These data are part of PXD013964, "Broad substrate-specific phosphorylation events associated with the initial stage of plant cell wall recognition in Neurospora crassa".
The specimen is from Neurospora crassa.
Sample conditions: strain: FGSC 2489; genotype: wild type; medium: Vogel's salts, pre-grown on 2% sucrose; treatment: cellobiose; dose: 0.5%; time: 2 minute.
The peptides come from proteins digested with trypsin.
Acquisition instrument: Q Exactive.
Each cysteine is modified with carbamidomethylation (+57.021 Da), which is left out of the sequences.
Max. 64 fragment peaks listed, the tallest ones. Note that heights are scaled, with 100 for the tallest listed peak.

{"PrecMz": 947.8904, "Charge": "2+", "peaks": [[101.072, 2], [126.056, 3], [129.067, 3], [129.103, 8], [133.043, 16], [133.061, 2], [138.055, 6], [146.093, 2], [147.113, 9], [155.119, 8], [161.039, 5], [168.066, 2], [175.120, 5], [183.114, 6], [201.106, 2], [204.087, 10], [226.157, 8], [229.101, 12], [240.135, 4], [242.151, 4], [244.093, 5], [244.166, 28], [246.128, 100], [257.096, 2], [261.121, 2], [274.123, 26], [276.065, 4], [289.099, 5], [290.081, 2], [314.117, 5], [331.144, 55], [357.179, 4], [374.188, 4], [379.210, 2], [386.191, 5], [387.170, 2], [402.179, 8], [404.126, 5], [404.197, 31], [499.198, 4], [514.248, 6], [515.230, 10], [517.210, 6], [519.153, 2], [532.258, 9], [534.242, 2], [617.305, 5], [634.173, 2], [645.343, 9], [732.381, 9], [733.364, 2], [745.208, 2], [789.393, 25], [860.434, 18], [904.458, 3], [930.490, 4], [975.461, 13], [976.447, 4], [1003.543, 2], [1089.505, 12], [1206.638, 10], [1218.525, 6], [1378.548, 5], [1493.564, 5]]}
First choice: CLGADCENDAGSLQCPK (confidence 0.99)
Elemental formula: C73H119N23O30S3
Theoretical neutral mass: 1893.7655 Da
Matched intensity: 77%
Bonds covered: 14 of 16
Taxon: Neurospora crassa
Observed mass: 1893.766 Da
Assignments: immonium Q at 101.07, GA internal at 129.07, y1-H2O at 129.10, a1 at 133.04, y1 at 147.11, y2-H2O at 226.16, LQ internal at 242.15, EN internal at 244.09, y2 at 244.17, a2 at 246.13, b2 at 274.12, DC internal at 276.07, QC internal at 289.10, CE internal at 290.08, b3 at 331.14, LGAD internal at 357.18, a4 at 374.19, y3-NH3 at 387.17, b4 at 402.18, CEN internal at 404.13, y3 at 404.20, b5-H2O at 499.20, y4-H2O at 514.25, y4-NH3 at 515.23, b5 at 517.21, DCEN internal at 519.15, y4 at 532.26, y5 at 645.34, y6 at 732.38, y7 at 789.39, y8 at 860.43, y9 at 975.46, y10 at 1089.51